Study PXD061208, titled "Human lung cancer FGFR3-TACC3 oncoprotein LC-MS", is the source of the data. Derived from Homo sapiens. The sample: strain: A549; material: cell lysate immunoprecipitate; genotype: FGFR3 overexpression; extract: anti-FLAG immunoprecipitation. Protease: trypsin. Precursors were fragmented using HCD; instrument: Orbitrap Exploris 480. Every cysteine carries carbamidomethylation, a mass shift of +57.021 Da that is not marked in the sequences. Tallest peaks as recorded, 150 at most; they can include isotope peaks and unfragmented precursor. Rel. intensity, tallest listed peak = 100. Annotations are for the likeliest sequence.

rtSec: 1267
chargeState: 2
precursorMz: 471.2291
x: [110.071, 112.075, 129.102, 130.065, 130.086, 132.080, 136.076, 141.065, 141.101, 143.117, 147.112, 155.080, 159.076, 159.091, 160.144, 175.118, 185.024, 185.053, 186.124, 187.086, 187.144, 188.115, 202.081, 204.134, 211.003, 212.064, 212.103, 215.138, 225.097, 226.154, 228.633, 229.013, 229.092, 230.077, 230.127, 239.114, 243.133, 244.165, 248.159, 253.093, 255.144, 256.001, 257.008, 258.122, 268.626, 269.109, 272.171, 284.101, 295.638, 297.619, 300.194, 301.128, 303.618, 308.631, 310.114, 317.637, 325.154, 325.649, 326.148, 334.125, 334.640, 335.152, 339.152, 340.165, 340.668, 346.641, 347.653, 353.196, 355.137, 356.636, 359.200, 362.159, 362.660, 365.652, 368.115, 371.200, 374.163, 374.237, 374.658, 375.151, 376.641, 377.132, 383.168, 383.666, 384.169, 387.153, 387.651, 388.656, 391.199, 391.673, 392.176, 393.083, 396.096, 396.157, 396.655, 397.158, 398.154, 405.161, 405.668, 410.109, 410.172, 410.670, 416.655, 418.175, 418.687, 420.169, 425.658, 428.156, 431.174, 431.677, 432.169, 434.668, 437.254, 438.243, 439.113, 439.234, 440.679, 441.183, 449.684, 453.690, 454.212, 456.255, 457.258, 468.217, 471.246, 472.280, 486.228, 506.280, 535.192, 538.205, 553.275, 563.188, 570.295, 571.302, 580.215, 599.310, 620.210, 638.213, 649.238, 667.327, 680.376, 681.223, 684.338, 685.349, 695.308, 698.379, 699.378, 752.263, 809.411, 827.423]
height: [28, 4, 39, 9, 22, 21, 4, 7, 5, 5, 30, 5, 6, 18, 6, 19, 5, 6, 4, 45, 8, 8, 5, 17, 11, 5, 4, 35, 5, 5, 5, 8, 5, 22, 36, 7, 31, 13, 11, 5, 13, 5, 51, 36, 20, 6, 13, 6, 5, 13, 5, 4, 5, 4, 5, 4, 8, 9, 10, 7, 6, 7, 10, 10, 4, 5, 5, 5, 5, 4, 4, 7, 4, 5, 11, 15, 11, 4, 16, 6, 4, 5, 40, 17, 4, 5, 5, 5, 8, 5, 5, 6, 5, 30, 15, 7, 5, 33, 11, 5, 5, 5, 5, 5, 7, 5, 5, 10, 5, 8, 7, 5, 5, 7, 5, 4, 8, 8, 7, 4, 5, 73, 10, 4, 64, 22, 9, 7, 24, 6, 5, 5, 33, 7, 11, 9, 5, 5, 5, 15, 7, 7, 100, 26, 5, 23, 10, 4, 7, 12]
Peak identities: 159.09 [immonium W]; 175.12 [y1]; 228.63 [y4 2+]; 230.13 [a2]; 255.14 [y2-NH3]; 258.12 [b2]; 272.17 [y2]; 355.14 [b3-NH3]; 359.20 [y3]; 438.24 [y4-H2O]; 456.26 [y4]; 457.26 [y4 13C]; 553.28 [y5-NH3]; 570.30 [y5]; 571.30 [y5 13C]; 684.34 [y6]
Candidates, best first:
1) AWNNPSPR	99%
Mass error: -8.3 ppm
Explained intensity: 22%
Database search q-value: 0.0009
Measured neutral mass: 940.444 Da
Residues whose order the peaks leave open: A1-W2